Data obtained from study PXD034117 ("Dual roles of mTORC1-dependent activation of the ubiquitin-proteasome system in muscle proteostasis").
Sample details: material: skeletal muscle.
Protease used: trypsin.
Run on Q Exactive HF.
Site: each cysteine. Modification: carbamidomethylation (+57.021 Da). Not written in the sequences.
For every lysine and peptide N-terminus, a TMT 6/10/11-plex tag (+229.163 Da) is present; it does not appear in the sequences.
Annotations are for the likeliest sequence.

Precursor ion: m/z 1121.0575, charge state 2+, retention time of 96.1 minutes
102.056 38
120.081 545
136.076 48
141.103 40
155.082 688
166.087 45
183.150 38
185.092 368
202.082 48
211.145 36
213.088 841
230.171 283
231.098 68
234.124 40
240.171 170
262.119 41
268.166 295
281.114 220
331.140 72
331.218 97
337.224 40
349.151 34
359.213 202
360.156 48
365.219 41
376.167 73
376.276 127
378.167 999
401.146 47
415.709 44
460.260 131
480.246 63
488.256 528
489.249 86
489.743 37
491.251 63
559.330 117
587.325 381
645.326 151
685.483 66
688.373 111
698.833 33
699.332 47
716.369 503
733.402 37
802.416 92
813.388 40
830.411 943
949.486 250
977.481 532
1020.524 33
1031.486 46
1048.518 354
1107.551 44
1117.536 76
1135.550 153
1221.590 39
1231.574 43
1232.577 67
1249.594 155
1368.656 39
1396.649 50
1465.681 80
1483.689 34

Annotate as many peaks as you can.
166.087 is y1 +F, 281.114 is y2 +D, 378.167 is y3 +P, 491.251 is y4 +L, 645.326 is y6 +PG, 359.213 is b1 +E, 488.256 is b2 +E, 587.325 is b3 +V, 716.369 is b4 +E, 830.411 is b5 +N, 977.481 is b6 +F, 1048.518 is b7 +A, 1135.550 is b8 +S, 1249.594 is b9 +N, 1396.649 is b10 +F, 1483.689 is b11 +S, 360.156 is y3-H2O, 813.388 is b5-NH3, 1031.486 is b7-NH3, 1117.536 is b8-H2O, 1231.574 is b9-H2O, 1232.577 is b9-NH3, 1465.681 is b11-H2O, 331.218 is a1, 460.260 is a2, 559.330 is a3, 688.373 is a4, 802.416 is a5, 949.486 is a6, 1020.524 is a7, 1107.551 is a8, 1221.590 is a9, 155.082 is internal PG, 183.150 is internal LP-CO, 185.092 is internal PD-CO, 202.082 is internal SN, 211.145 is internal LP, 213.088 is internal PD, 234.124 is internal NF-CO, 262.119 is internal NF, 268.166 is internal LPG, 331.140 is internal SNF-H2O, 349.151 is internal SNF, 365.219 is internal PGLP, 480.246 is internal PGLPD, 102.056 is Imm-E, 120.081 is Imm-F, 230.171 is intact tag

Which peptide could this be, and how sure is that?
EEVENFASNFSLPGLPDF 0.99

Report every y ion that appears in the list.
y1, y2, y3, y4 and y6.

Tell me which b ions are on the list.
b1, b2, b3, b4, b5, b6, b7, b8, b9, b10 and b11.

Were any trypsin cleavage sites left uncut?
No site was missed.